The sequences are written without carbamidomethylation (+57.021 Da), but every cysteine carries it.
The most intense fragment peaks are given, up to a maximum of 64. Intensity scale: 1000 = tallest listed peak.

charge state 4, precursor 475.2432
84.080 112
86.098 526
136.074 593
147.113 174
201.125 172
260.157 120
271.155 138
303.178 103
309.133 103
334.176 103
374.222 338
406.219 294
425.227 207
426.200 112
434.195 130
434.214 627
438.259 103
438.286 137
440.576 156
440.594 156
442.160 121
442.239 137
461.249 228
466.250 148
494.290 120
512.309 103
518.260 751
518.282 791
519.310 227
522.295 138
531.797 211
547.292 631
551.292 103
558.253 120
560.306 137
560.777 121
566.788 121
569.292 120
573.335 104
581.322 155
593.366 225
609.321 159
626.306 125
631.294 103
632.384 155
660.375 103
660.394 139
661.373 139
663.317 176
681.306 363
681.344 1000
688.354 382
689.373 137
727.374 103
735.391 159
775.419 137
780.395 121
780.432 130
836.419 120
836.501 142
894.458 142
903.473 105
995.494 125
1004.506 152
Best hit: RNYILDQTNVYGSAQR
Est. probability: 99%
Mods: none | Cleavages seen: 13 of 15 | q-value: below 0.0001 | Protein match: Heterogeneous nuclear ribonucleoprotein U-like protein 1 (HNRNPUL1, Q9BUJ2) | Species: Homo sapiens | Order not fixed by the main ion series: R1-N2, Q15-R16
What each peak is:
  303.178 y2
  374.222 y3
  461.249 y4
  518.260 y5
  681.344 y6
  780.395 y7
  894.458 y8
  995.494 y9
  271.155 b2
  434.214 b3
  547.292 b4
  660.375 b5
  775.419 b6
  903.473 b7
  1004.506 b8
  609.321 b10 2+
  663.317 y6-H2O
  406.219 a3
  86.098 Imm-L/I
  136.074 Imm-Y

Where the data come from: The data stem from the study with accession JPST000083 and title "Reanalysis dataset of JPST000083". Sample: Homo sapiens. The sample: strain: 414C2 induced pluripotent stem cell line; material: cells. Digestion: trypsin. Instrument of acquisition: TripleTOF 5600.